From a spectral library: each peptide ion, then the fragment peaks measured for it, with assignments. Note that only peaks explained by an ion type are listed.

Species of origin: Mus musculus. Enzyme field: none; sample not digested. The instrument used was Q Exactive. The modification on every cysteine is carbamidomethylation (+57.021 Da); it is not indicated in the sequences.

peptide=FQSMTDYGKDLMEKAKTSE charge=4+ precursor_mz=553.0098
120.081 -> I=100 F immonium
136.075 -> I=41 Y immonium
148.060 -> I=5 y(1)
191.084 -> I=15 SM-CO internal
200.139 -> I=4 KA internal
201.123 -> I=26 DL-CO internal
217.081 -> I=4 y(2)-H2O
219.079 -> I=8 SM internal
229.118 -> I=10 DL internal
259.107 -> I=10 b(2)-NH3
276.133 -> I=11 b(2)
464.229 -> I=5 y(4)
535.269 -> I=8 y(5)
663.365 -> I=10 y(6)
792.408 -> I=6 y(7)
923.446 -> I=5 y(8)
1036.525 -> I=11 y(9)
1336.652 -> I=16 y(12)
1481.708 -> I=5 y(13)-H2O
1499.737 -> I=34 y(13)
1614.759 -> I=14 y(14)
1698.801 -> I=30 y(15)-NH3
1715.808 -> I=44 y(15)
1933.871 -> I=20 y(17)
2044.914 -> I=23 b(18)-NH3
Estimated confidence: confident

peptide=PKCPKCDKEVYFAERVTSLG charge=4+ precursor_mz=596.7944
102.055 -> I=5 E immonium
120.080 -> I=19 F immonium
136.075 -> I=23 Y immonium
173.128 -> I=7 VT-CO internal
189.122 -> I=10 y(2)
201.123 -> I=7 VT internal
226.154 -> I=22 b(2)
386.183 -> I=20 b(3)
629.304 -> I=3 PKCDK internal
761.404 -> I=8 y(7)
832.449 -> I=9 y(8)
886.376 -> I=4 b(7)
979.509 -> I=3 y(9)
1014.480 -> I=11 b(8)
1125.508 -> I=10 b(9)-H2O
1143.520 -> I=17 b(9)
1242.598 -> I=35 b(10)
1377.658 -> I=15 a(11)
1405.650 -> I=23 b(11)
1524.727 -> I=11 a(12)
1552.724 -> I=16 b(12)
1623.760 -> I=4 b(13)
1908.902 -> I=36 b(15)
2007.963 -> I=12 b(16)
2091.008 -> I=26 b(17)-H2O
2109.028 -> I=55 b(17)
2178.034 -> I=100 b(18)-H2O
2196.044 -> I=93 b(18)
Estimated confidence: probable

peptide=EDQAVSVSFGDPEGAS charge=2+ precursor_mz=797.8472
102.056 -> I=8 a(1)
106.050 -> I=9 y(1)
120.081 -> I=10 F immonium
129.066 -> I=11 GA internal
171.113 -> I=6 AV internal
177.087 -> I=7 y(2)
187.107 -> I=6 VS internal
199.108 -> I=14 PE-CO internal
200.103 -> I=6 QA internal
213.087 -> I=7 DP internal
216.098 -> I=11 y(3)-H2O
227.068 -> I=7 b(2)-H2O
227.102 -> I=41 PE internal
244.092 -> I=14 DQ internal
284.124 -> I=34 PEG internal
299.172 -> I=6 QAV internal
315.130 -> I=14 DQA internal
355.124 -> I=42 b(3)-H2O
355.162 -> I=27 PEGA internal
373.134 -> I=25 b(3)
399.150 -> I=7 GDPE internal
407.155 -> I=13 SFGD internal
426.162 -> I=33 b(4)-H2O
442.193 -> I=27 y(5)-H2O
444.172 -> I=43 b(4)
460.205 -> I=100 y(5)
515.248 -> I=8 a(5)
525.229 -> I=10 b(5)-H2O
543.241 -> I=25 b(5)
575.235 -> I=11 y(6)
612.262 -> I=57 b(6)-H2O
630.268 -> I=8 b(6)
632.251 -> I=7 y(7)
711.331 -> I=12 b(7)-H2O
761.309 -> I=35 y(8)-H2O
779.317 -> I=8 y(8)
866.351 -> I=27 y(9)
947.409 -> I=10 y(10)-H2O
1052.446 -> I=6 y(11)
Estimated confidence: probable
Could also be: EDQAVSVSFGDPEGSA (unlikely)